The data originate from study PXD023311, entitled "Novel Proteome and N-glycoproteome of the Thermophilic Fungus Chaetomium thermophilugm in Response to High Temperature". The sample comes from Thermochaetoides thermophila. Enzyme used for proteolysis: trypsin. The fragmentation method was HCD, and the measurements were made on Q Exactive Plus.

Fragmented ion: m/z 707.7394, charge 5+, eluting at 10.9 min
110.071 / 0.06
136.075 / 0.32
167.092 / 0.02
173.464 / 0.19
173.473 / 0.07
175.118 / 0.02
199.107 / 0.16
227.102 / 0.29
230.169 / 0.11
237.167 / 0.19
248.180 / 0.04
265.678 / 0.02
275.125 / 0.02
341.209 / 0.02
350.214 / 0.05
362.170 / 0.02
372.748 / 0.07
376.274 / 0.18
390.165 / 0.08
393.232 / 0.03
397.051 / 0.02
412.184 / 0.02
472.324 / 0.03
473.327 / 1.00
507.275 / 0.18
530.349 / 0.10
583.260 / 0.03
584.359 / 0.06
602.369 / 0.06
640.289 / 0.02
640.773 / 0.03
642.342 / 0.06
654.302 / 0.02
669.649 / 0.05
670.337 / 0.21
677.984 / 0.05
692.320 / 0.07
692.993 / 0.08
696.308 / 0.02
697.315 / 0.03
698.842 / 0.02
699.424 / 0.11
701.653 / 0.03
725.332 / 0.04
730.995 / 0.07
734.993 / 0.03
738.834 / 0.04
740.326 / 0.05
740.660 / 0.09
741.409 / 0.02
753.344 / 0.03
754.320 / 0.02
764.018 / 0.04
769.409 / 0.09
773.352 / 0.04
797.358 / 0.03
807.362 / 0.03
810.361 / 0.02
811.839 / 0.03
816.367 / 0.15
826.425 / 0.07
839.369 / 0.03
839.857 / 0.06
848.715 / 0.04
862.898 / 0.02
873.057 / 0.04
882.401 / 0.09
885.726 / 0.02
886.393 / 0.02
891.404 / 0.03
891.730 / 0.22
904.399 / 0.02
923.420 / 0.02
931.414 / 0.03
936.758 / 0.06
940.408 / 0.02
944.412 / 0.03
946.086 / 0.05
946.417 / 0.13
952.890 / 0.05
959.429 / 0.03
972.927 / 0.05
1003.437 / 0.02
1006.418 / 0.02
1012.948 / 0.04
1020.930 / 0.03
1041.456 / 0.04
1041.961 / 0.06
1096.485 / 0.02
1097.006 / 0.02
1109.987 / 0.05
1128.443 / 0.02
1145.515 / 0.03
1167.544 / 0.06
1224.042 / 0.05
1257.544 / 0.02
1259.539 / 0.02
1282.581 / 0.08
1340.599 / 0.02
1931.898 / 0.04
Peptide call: [+229.1629]-YNYVGPEDDGHHH[+57.0215]HHHVEPEYPEPK[+229.1629]
Posterior probability: 50%
Other candidates: [+229.1629]-YNYVGPEDDGHH[+57.0215]HHHHVEPEYPEPK[+229.1629] (confidence 10%); [+229.1629]-YNYVGPEDDGHHHH[+57.0215]HHVEPEYPEPK[+229.1629] (confidence 10%)
Peak assignments, taking the likeliest candidate:
110.07: H immonium
136.08: Y immonium
199.11: int PE-CO
227.10: int PE
230.17: intact tag
237.17: y2 2+
275.13: int HH
341.21: y4-H2O 2+
350.21: y4 2+
376.27: y1
390.17: int PEY
393.23: b1
412.18: int HHH
473.33: y2
507.28: b2
584.36: y3-H2O
602.37: y3
642.34: a3
670.34: b3
699.42: y4
738.83: b11 2+
740.33: b16 3+
740.66: b16 3+ 13C
741.41: a4
769.41: b4
773.35: b17 3+
807.36: b12 2+
816.37: b18 3+
826.43: b5
848.72: b19 3+
891.73: b20 3+
904.40: b13 2+
946.09: b21 3+
946.42: b21 3+ 13C
972.93: b14 2+
1041.46: b15 2+
1041.96: b15 2+ 13C
1109.99: b16 2+
1167.54: b8
1224.04: b18 2+
1282.58: b9